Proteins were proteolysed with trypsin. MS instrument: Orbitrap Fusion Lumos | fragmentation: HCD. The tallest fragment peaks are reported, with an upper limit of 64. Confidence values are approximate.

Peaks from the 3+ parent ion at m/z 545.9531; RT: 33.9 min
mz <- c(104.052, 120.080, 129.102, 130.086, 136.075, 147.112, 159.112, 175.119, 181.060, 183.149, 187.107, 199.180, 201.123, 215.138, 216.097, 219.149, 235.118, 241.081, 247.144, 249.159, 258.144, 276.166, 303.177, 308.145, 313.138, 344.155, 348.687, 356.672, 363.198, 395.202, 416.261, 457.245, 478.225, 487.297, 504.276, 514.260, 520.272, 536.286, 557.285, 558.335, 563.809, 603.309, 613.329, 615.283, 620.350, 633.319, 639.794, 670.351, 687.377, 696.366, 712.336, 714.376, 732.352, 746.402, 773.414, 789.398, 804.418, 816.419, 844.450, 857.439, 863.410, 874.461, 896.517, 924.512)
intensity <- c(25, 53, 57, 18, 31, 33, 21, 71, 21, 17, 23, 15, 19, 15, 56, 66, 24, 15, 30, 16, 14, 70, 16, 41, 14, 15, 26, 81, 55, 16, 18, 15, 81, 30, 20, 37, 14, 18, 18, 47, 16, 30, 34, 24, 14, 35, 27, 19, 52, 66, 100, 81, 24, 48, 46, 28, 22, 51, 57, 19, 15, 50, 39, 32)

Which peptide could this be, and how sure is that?
RIEDVTPIPHDSTR [firm, 99%]

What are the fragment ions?
y1 175.119
y2 276.166
y5++ 308.145
b6-H2O++ 348.687
y6++ 356.672
y3 363.198
y4 478.225
b4 514.260
b5 613.329
y5 615.283
b6-H2O 696.366
y6 712.336
b6 714.376
a8 896.517
b8 924.512

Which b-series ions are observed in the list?
b4, b5, b6 and b8.

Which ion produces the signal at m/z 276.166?
Ion y2 is the peak at m/z 276.166: the last 2 residues (TR), charge 1+.